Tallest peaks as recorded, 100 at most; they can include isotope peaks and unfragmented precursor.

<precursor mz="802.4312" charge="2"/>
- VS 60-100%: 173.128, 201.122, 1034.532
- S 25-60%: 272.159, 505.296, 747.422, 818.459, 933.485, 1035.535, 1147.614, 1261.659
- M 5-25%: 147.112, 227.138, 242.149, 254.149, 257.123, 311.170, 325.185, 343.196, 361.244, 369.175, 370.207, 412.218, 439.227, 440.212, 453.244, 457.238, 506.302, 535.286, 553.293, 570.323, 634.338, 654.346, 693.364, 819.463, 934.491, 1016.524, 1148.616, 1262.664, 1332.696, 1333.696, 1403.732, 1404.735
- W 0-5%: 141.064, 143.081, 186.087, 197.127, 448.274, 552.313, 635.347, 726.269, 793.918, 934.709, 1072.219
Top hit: TVAANLTDALEGSTLK - high, 99%
Modifications: none; Molecular formula: C68H118N18O26; Calculated mass: 1602.8465 Da; Precursor mass error: +0.9 ppm; Cleavages seen: 13 of 15; Observed mass: 1602.848 Da; Residues whose order the peaks leave open: T1-V2, T14-L15
Explained peaks:
y1 147.112
y3 361.244
y4 448.274
y5 505.296
y6 634.338
y7 747.422
y8 818.459
y9 933.485
y10 1034.532
y11 1147.614
y12 1261.659
y13 1332.696
y14 1403.732
b2 201.122
b3 272.159
b4 343.196
b5 457.238
b6 570.323
y10-H2O 1016.524
y14-H2O++ 693.364
b3-H2O 254.149
b4-H2O 325.185
b5-H2O 439.227
b5-NH3 440.212
b6-H2O 552.313
b6-NH3 553.293
b7-NH3 654.346
a2 173.128
prec-NH3++ 793.918
internal-AA 143.081
internal-AN 186.087
internal-VAA 242.149
internal-AAN 257.123
internal-AANL 370.207
y5 isotope 506.302
y6 isotope 635.347
y8 isotope 819.463
y9 isotope 934.491
y10 isotope 1035.535
y11 isotope 1148.616
y12 isotope 1262.664
y13 isotope 1333.696
y14 isotope 1404.735

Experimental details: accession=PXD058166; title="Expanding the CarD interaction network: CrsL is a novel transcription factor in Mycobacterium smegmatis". The origin of the sample is Mycolicibacterium smegmatis. Digested with trypsin. Measured on Orbitrap Fusion Lumos (HCD).